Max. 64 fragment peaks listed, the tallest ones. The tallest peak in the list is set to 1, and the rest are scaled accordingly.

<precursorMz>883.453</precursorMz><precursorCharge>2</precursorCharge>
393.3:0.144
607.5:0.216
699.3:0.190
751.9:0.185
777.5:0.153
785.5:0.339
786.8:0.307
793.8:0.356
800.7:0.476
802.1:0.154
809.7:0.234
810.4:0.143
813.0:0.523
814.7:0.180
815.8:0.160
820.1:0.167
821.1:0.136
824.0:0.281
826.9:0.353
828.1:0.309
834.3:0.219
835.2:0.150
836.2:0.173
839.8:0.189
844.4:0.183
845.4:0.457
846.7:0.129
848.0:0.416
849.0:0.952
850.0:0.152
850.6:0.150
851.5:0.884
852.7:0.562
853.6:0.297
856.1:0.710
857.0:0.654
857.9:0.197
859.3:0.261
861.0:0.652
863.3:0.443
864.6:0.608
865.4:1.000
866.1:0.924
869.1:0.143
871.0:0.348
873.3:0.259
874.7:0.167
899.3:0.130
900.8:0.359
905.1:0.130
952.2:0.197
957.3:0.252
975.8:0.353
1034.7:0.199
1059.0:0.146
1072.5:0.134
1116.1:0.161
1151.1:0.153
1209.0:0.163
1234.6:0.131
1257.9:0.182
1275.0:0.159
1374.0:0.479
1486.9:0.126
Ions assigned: 957.3 = y8; 1486.9 = y13; 848.0 = y15++ +AH; 393.3 = b4; 607.5 = b6 +VD; 874.7 = p-H2O++
What it could be:
1. AAHLVDTTNQVGHFQK (fairly high)
Formula: C77H120N24O24; Share of listed intensity explained: 7%; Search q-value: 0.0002; Precursor neutral mass: 1764.891 Da; Residues whose order the peaks leave open: A2-H3, V5-D6, N9-K16

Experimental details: Origin (species): Selaginella moellendorffii. The sample: run type: fraction series; material: green tissue; extract: native protein extract, size exclusion chromatography; fraction: SEC fraction 03. Cleavage enzyme: trypsin. Source instrument: Orbitrap Fusion Lumos. Low-resolution MS/MS; allow 0.5 m/z on fragment masses.